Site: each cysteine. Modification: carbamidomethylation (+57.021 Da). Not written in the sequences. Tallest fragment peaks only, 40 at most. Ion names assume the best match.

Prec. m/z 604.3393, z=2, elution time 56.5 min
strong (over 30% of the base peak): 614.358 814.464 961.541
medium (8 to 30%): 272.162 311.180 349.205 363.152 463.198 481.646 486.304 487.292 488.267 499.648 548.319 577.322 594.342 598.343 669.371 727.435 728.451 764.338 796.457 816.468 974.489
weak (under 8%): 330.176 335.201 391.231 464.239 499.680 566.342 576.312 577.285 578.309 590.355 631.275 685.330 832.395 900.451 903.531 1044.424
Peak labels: 486.304 -> y(4)+, 576.312 -> b(5)-H2O+, 614.358 -> y(5)+, 727.435 -> y(6)+, 796.457 -> y(7)-H2O+, 814.464 -> y(7)+, 961.541 -> y(8)+
Candidate peptides:
1) FVFSLQTIPR (prob. 0.99)
Calculated mass: 1206.6761 Da | Precursor mass error: -10.0 ppm | Matched intensity: 48% | Bonds covered: 5 of 9 | Observed mass: 1206.664 Da | Residues the ladder does not order: F1-V2, T7-R10

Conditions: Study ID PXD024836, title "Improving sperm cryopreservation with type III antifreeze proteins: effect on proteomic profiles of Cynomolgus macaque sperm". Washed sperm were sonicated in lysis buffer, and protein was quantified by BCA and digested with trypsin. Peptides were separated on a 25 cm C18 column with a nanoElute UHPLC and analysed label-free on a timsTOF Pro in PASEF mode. Experimental condition: organism: Macaca fascicularis; material: sperm. Digestion of the proteins employed trypsin. Instrument = timsTOF Pro.